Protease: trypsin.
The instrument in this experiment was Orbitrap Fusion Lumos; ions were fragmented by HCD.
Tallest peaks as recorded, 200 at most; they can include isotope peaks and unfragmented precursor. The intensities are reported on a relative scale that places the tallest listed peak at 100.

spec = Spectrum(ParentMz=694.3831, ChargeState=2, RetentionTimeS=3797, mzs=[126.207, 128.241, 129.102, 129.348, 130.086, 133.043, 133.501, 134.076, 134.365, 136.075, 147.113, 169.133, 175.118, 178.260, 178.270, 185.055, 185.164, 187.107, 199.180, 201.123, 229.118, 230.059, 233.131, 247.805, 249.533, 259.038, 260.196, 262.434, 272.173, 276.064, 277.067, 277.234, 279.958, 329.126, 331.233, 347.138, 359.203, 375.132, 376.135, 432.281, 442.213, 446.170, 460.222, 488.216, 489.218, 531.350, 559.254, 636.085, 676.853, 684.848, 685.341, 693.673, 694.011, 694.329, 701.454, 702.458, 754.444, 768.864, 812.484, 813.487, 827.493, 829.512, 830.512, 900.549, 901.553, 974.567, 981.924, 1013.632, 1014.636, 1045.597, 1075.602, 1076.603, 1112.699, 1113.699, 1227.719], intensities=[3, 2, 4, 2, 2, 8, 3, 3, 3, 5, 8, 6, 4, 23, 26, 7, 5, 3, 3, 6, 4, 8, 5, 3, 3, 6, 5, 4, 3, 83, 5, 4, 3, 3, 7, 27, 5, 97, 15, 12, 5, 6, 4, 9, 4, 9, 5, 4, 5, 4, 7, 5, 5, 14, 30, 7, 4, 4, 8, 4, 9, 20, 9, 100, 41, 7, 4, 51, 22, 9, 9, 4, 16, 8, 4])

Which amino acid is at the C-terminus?
Lysine, symbol K.

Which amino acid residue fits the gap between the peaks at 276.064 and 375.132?
The residue matching the gap of 99.068 is valine (V), residue mass 99.068.

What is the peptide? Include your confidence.
C[Carbamidomethyl]DVIAQGIVTALK (99%)

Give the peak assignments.
y1 147.113; y2 260.196; y3 331.233; y4 432.281; y5 531.350; y7 701.454; y8 829.512; y9 900.549; y10 1013.632; y11 1112.699; y12 1227.719; b2 276.064; b3 375.132; b4 488.216; b5 559.254; y1-H2O 129.102; y1-NH3 130.086; y8-NH3 812.484; a1 133.043; a3 347.138; a4 460.222; internal VT 201.123; b2 iso1 277.067; b3 iso1 376.135; b4 iso1 489.218; y7 iso1 702.458; y8-NH3 iso1 813.487; y8 iso1 830.512; y9 iso1 901.553; y10 iso1 1014.636; y11 iso1 1113.699
Looks chimeric with: ASGQAFELILSPR, 2+, precursor 694.88. Ions: y1 175.118; y2 272.173; y3 359.203; y7 827.493; y8 974.567; y9 1045.597